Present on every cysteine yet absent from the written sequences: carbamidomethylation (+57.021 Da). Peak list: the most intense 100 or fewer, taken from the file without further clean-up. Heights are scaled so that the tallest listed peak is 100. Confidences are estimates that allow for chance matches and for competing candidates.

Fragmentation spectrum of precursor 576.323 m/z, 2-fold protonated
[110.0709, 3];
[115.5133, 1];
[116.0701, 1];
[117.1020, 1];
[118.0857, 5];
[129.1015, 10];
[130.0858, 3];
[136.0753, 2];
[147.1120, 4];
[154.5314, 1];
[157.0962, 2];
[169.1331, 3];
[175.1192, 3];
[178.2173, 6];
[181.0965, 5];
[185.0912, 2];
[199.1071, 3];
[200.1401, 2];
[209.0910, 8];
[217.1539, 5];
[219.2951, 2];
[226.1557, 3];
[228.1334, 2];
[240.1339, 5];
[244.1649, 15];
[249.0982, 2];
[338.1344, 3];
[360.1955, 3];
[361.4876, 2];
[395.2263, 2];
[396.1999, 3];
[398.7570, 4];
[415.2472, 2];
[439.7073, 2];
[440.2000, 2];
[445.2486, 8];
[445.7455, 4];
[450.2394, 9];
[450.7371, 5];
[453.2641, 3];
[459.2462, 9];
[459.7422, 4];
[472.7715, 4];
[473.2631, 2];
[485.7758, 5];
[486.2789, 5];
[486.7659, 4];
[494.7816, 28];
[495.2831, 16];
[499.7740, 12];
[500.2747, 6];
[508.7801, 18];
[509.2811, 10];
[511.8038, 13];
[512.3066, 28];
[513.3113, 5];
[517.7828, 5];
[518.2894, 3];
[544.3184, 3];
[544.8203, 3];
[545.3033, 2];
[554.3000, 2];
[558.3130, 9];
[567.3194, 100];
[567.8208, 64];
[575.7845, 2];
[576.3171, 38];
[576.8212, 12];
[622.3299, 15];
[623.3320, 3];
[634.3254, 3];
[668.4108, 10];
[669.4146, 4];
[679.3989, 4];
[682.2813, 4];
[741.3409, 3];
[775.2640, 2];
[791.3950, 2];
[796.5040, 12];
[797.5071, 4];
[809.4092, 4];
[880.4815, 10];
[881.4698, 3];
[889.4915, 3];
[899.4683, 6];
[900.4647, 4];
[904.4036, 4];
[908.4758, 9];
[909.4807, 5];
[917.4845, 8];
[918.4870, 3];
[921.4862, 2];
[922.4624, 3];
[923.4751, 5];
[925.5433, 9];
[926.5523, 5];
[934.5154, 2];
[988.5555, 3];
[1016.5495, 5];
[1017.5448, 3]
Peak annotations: 118.0857: y1 +V; 217.1539: y2 +V; 415.2472: y4 +PT; 512.3066: y5 +P; 668.4108: y6 +R; 796.5040: y7 +K; 398.7570: y7++; 925.5433: y8 +E; 511.8038: y9++ +P; 517.7828: b9++; 209.0910: b2-H2O; 338.1344: b3-H2O; 622.3299: b5-H2O; 360.1955: b6-H2O++; 917.4845: b8-H2O; 459.2462: b8-H2O++; 459.7422: b8-NH3++; 1016.5495: b9-H2O; 508.7801: b9-H2O++; 199.1071: a2; 567.3194: precursor-H2O++; 395.2263: internal PPTV; 509.2811: b9-H2O++ M+1; 513.3113: y5 M+1; 518.2894: b9++ M+1; 567.8208: precursor-H2O++ M+1; 623.3320: b5-H2O M+1; 669.4146: y6 M+1; 797.5071: y7 M+1; 918.4870: b8-H2O M+1; 926.5523: y8 M+1; 1017.5448: b9-H2O M+1
Best hit: EPEKRPPTVV, 99%
Mods: none; Elemental formula: C51H86N14O16; Cleavages seen: 8 of 9; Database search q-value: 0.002; Observed mass: 1150.631 Da; Termini: one end was not made by the enzyme

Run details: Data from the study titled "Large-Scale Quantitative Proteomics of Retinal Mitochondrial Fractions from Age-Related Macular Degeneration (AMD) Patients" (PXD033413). Taxon: Homo sapiens. The sample: material: retinal pigment epithelium, organelle-enriched fraction; clinical group: early AMD (Minnesota Grading System stage 2). Protease: trypsin. Spectra were acquired on Orbitrap Fusion Lumos.